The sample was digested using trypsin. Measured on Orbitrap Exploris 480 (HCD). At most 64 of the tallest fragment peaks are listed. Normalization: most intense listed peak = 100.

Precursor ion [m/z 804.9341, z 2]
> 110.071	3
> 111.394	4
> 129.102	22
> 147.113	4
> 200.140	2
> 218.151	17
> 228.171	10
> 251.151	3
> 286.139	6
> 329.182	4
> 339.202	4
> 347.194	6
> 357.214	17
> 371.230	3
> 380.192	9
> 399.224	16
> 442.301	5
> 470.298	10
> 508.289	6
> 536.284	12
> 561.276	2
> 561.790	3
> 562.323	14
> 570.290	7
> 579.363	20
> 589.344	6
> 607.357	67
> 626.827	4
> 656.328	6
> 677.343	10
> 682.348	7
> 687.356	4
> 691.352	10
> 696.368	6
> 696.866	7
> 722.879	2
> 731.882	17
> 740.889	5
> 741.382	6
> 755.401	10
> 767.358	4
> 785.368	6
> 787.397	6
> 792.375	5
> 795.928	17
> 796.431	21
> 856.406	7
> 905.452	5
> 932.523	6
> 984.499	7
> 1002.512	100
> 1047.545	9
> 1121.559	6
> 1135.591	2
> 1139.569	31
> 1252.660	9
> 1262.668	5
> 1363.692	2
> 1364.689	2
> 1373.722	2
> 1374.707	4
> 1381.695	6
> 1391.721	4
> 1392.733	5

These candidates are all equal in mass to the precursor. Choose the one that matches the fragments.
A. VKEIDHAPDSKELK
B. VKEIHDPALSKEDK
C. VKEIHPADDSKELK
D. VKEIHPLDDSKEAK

The answer is VKEIHPLDDSKEAK, option D.

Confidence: 99%
Interpreted peaks: 110.071 (immonium H), 129.102 (y1-H2O+), 147.113 (y1+), 200.140 (y2-H2O+), 218.151 (y2+), 228.171 (b2+), 251.151 (int IH), 329.182 (y3-H2O+), 339.202 (b3-H2O+), 347.194 (y3+), 357.214 (b3+), 371.230 (int KEI), 380.192 (int EIH), 442.301 (a4+), 470.298 (b4+), 508.289 (int KEIH), 561.276 (y10-H2O++), 562.323 (y5+), 570.290 (y10++), 579.363 (a5+), 589.344 (b5-H2O+), 607.357 (b5+), 626.827 (y11++), 656.328 (int PLDDSK), 677.343 (y6+), 682.348 (y12-H2O++), 687.356 (b12-H2O++), 691.352 (y12++), 696.368 (b12++), 696.866 (b12++ isotope), 722.879 (b13-H2O++), 731.882 (b13++), 755.401 (y13++), 792.375 (y7+), 795.928 (p-H2O++), 796.431 (p-H2O++ isotope), 905.452 (y8+), 932.523 (b8+), 984.499 (y9-H2O+), 1002.512 (y9+), 1047.545 (b9+), 1121.559 (y10-H2O+), 1139.569 (y10+), 1252.660 (y11+), 1262.668 (b11+), 1363.692 (y12-H2O+), 1364.689 (y12-H2O+ isotope), 1373.722 (b12-H2O+), 1374.707 (b12-NH3+), 1381.695 (y12+), 1391.721 (b12+), 1392.733 (b12+ isotope)